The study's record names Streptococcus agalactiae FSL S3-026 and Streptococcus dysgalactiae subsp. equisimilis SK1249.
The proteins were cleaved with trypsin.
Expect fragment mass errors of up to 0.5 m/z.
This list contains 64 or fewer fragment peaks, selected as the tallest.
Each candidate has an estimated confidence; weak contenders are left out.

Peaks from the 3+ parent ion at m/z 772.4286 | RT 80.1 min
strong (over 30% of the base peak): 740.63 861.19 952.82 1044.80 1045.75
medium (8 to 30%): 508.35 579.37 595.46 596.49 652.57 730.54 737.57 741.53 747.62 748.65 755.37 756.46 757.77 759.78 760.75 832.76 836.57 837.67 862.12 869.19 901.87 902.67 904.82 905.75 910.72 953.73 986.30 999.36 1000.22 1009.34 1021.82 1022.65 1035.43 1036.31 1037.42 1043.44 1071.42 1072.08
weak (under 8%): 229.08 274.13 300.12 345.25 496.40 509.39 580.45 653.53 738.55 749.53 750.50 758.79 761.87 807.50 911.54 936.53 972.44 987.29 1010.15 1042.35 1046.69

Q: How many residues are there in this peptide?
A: Length: 22 residues.

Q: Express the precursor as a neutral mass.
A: Evaluating 3 × (m/z − 1.00728) gives 2314.264 Da.

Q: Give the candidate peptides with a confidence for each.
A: GLVLLVGIAPEDTTEDIAYAVR (prob. 90%)

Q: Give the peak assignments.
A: y2 274.13, y3 345.25, b5 496.40, y4 508.35, y4 isotope 509.39, y5 579.37, b6 595.46, b6 isotope 596.49, b7 652.57, b7 isotope 653.53, a8 737.57, y13^2+ 740.63, b8-H2O 747.62, b8-H2O isotope 748.65, b15^2+ 755.37, y7 807.50, y15^2+ 832.76, b9 836.57, b9 isotope 837.67, y16^2+ 861.19, b17^2+ 869.19, b18^2+ 904.82, y17^2+ 910.72, y8 936.53, b19^2+ 986.30, b20^2+ 1021.82, b21^2+ 1071.42

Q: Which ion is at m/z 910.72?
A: The peak at m/z 910.72 is assigned to y17^2+, which represents the last 17 residues (VGIAPEDTTEDIAYAVR), charge 2+.

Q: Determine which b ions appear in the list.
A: b5, b6, b7, b9, b15, b17, b18, b19, b20 and b21.

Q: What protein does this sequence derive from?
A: D-aminoacyl-tRNA deacylase (dtd, P63997, Streptococcus agalactiae), residues 26 to 47.

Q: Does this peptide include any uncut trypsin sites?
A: No, none.